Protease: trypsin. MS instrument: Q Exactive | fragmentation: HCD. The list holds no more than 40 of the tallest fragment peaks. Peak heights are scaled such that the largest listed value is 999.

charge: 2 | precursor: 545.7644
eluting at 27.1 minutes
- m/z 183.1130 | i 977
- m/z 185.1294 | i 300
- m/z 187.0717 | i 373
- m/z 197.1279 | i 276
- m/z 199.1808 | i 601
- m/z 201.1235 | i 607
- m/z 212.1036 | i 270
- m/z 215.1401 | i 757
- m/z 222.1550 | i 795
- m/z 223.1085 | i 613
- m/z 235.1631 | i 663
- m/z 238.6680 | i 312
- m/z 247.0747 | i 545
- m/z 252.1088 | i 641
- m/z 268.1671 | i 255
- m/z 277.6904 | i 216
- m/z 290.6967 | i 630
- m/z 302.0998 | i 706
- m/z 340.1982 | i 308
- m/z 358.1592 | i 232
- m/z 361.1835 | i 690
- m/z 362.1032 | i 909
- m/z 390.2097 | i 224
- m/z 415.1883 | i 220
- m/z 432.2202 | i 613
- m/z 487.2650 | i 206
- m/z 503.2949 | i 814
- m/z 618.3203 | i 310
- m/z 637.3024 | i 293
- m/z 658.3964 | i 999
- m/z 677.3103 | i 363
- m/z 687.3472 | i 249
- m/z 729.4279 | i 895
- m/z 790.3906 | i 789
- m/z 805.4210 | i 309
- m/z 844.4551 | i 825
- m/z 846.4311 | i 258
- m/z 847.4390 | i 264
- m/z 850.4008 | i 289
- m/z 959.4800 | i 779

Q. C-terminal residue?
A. R, that is, arginine.

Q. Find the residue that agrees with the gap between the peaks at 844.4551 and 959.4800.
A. The separation is 115.0249, consistent with aspartate (D) at residue mass 115.0269.

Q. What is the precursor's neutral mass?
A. Evaluating 2 × (m/z − 1.00728) gives 1089.514 Da.

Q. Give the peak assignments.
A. b2 247.0747 | int DDA 302.0998 | y3 361.1835 | b3 362.1032 | y4 432.2202 | y6 658.3964 | y7 729.4279 | y8 844.4551 | y9 959.4800

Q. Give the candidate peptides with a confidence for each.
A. MDDALLAGER, confident, 99%

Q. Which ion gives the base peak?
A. The m/z 658.3964 peak is y6, meaning the last 6 residues (LLAGER), charge 1+.

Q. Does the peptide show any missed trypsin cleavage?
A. Missed cleavages: none.

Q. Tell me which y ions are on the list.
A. y3, y4, y6, y7, y8 and y9.